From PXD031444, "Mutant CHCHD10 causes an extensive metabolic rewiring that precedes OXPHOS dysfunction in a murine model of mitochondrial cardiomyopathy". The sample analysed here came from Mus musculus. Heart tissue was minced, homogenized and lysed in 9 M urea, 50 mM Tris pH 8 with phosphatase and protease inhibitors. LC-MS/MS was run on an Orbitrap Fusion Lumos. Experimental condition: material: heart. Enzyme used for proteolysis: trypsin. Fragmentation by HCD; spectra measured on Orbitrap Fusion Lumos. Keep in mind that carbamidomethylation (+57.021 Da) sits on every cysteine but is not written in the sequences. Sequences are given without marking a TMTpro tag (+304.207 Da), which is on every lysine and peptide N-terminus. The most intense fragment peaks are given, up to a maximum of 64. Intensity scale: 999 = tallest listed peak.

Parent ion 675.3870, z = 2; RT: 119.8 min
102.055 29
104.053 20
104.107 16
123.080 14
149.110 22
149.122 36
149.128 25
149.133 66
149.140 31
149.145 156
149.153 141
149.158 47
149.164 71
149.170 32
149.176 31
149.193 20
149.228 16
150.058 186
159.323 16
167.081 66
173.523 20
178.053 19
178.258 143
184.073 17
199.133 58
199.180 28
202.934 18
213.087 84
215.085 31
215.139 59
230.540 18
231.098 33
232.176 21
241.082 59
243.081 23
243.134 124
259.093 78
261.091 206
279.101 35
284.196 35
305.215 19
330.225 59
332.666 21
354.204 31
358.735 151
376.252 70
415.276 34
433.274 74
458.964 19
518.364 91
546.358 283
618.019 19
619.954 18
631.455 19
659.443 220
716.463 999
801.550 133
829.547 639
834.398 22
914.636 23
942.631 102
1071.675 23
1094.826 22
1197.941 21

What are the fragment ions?
150.058 = y(1); 279.101 = y(2); 376.252 = b(1); 433.274 = b(2); 546.358 = b(3); 659.443 = b(4); 716.463 = b(5); 829.547 = b(6); 942.631 = b(7); 1071.675 = b(8); 261.091 = y(2)-H2O; 518.364 = a(3); 801.550 = a(6); 914.636 = a(7); 215.139 = int. LE-CO; 231.098 = int. EE-CO; 241.082 = int. EE-H2O; 243.134 = int. LE; 259.093 = int. EE; 284.196 = int. GLL; 102.055 = immonium E; 104.053 = immonium M; 305.215 = intact tag

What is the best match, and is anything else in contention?
AGLLGLLEEM
Conf.: high

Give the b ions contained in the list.
b1, b2, b3, b4, b5, b6, b7 and b8.

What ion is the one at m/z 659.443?
The identity of the m/z 659.443 peak is b(4): the first 4 residues (AGLL), charge 1+.

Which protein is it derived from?
Myosin-2 (Myh2, G3UW82), residues 774 to 783; number of other genes with the same peptide: 5.

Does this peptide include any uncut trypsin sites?
No.